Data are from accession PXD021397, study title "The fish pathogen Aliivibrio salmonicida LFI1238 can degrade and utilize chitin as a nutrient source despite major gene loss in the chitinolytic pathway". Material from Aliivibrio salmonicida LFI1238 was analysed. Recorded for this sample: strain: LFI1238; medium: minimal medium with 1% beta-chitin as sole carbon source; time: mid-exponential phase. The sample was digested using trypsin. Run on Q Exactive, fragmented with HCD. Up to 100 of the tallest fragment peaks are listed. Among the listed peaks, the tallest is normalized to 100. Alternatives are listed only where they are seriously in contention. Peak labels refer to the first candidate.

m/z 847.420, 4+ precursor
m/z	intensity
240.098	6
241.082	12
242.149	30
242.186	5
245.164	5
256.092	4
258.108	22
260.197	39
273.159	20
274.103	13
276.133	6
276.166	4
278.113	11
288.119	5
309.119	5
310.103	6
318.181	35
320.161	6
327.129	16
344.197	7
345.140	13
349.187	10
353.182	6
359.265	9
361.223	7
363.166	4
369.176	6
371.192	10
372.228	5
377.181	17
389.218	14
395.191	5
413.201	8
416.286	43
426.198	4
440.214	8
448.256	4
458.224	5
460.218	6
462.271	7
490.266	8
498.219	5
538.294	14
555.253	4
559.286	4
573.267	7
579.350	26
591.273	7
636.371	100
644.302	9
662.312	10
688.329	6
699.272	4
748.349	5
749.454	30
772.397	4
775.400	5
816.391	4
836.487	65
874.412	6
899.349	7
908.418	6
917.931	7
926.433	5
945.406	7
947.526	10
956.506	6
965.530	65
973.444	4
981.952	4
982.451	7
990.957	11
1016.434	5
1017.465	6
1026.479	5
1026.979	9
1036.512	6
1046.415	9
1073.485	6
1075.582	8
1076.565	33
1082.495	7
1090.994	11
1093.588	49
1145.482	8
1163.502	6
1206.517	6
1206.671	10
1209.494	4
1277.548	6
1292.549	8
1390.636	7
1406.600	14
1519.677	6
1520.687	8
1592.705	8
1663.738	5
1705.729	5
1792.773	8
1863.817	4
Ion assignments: 240.098: internal-QE-H2O | 242.149: internal-IQ | 242.186: y(2)-H2O | 256.092: internal-ASD-H2O | 258.108: internal-QE | 260.197: y(2) | 274.103: internal-ASD | 278.113: internal-GYG | 288.119: internal-SEA | 318.181: b(3) | 320.161: internal-YGV | 327.129: internal-QES-H2O | 345.140: internal-QES | 353.182: internal-EIQ-H2O | 359.265: y(3) | 361.223: a(4) | 371.192: internal-EIQ | 377.181: internal-GYGV | 389.218: b(4) | 416.286: y(4) | 458.224: internal-IQES | 538.294: y(10)-H2O++ | 573.267: b(6)-H2O | 579.350: y(5) | 591.273: b(6) | 636.371: y(6) | 644.302: b(7)-H2O | 662.312: b(7) | 749.454: y(7) | 775.400: b(8) | 836.487: y(8) | 874.412: b(18)-NH3++ | 926.433: b(19)++ | 947.526: y(9)-H2O | 965.530: y(9) | 981.952: b(20)-H2O++ | 982.451: b(20)-NH3++ | 990.957: b(20)++ | 1017.465: b(21)-H2O++ | 1026.479: b(21)++ | 1026.979: b(21)++ iso1 | 1036.512: b(10) | 1075.582: y(10)-H2O | 1076.565: y(10)-NH3 | 1090.994: b(22)++ | 1093.588: y(10) | 1206.671: y(11)
Putative peptide: FGIASDALNFVFHGGSGSSEAEIQESIGYGVIK (confidence 99%)
Theoretical neutral mass: 3385.6467 Da | Share of listed intensity explained: 71% | From protein: Fructose-bisphosphate aldolase (fbaA, B6EMW3) | Position in protein: 252-284 | Stretches of unproven order: F1-I3, S5-D6, N9-F10, V11-S19, I32-K33